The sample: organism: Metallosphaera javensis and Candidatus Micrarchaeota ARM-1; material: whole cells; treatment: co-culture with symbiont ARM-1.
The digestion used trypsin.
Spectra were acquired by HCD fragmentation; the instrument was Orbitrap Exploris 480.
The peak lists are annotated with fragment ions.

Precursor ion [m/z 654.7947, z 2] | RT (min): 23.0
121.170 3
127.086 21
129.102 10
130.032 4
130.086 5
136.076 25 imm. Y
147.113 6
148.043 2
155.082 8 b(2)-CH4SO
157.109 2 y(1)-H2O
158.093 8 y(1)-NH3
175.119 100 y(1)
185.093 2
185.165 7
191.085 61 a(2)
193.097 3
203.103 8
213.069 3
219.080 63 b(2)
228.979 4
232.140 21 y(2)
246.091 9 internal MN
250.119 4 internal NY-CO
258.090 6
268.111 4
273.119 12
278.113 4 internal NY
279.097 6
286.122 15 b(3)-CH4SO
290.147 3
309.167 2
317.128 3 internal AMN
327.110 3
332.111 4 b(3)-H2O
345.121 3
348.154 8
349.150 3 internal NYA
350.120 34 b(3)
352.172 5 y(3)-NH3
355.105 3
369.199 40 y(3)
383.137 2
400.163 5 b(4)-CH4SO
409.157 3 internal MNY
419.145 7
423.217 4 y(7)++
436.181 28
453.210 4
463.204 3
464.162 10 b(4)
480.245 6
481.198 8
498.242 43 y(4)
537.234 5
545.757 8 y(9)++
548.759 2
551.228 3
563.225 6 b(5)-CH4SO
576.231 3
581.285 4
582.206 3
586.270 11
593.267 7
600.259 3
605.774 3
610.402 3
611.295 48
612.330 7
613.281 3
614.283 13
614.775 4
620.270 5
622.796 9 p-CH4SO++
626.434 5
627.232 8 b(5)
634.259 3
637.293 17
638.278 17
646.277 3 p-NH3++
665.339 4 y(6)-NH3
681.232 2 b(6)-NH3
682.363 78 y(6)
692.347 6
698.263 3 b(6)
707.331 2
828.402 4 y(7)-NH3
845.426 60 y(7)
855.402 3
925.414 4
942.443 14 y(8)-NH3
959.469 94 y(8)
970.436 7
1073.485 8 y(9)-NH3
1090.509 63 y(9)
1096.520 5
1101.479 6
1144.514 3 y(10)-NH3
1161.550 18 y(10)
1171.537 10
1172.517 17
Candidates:
1. M(ox)AMNYAIEHGR 0.99
Chemical formula: C54H85N17O17S2
Theoretical neutral mass: 1307.5751 Da
Bond coverage: 10 of 10
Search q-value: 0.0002
Measured neutral mass: 1307.575 Da